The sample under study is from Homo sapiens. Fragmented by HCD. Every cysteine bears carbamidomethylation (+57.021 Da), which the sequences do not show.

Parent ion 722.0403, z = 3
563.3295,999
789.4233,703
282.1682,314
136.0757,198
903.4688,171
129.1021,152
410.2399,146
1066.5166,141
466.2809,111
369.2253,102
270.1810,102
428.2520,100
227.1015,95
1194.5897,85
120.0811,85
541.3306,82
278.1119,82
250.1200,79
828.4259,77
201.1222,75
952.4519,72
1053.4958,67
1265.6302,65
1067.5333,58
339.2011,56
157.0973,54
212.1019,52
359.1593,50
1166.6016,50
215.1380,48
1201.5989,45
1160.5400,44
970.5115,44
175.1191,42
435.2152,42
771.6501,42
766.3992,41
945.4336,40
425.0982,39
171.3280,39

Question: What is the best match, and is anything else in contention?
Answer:
  GVISAISEAAAQYNPEPPPPR (0.99)

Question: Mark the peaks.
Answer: 563.3295 is y5 | 789.4233 is y7 | 282.1682 is y5++ | 136.0757 is imm. Y | 903.4688 is y8 | 129.1021 is a2 | 410.2399 is b5-H2O | 1066.5166 is y9 | 466.2809 is y4 | 369.2253 is y3 | 270.1810 is b3 | 428.2520 is b5 | 227.1015 is internal PE | 1194.5897 is y10 | 541.3306 is b6 | 278.1119 is internal YN | 250.1200 is internal YN-CO | 201.1222 is internal IS | 1265.6302 is y11 | 339.2011 is b4-H2O | 157.0973 is b2 | 212.1019 is internal NP | 970.5115 is b11 | 175.1191 is y1